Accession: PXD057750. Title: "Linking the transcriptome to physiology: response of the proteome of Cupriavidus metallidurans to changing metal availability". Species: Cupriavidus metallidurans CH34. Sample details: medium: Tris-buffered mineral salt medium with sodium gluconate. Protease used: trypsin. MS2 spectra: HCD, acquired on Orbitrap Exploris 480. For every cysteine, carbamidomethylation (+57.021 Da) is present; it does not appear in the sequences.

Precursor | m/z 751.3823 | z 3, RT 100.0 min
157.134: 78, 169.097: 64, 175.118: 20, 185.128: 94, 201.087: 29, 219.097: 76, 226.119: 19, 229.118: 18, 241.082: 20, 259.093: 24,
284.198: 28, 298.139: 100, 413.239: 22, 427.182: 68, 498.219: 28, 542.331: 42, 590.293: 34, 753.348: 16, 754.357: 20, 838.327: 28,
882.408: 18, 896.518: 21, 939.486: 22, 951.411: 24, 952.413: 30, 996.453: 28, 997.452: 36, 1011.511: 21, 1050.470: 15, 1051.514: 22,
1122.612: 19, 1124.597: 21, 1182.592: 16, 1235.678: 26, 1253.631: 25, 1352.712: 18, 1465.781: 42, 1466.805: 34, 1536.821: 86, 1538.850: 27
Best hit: ALVELVDRPEITEAPAEEAAE - 0.90
Mods: none | Calculated mass: 2251.1220 Da | Precursor mass error: +1.4 ppm | Bond coverage: 8 of 20 | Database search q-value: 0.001 | Protein match: Large ribosomal subunit protein bL17 (rplQ, Q1LI64) | Protein positions: 111-131 | Precursor neutral mass: 2251.125 Da | Peptide ends: one end was not made by the enzyme | Residues whose order the peaks leave open: A1-L2, L5-R8, P9-E10, I11-E13, P15-A19, A20-E21
Peak assignments:
mz,ion
157.134,a2
185.128,b2
201.087,y2-H2O
219.097,y2
284.198,b3
298.139,internal EAP
413.239,b4
427.182,internal PAEE
498.219,internal PAEEA
896.518,b8
1122.612,b10
1465.781,b13
1536.821,b14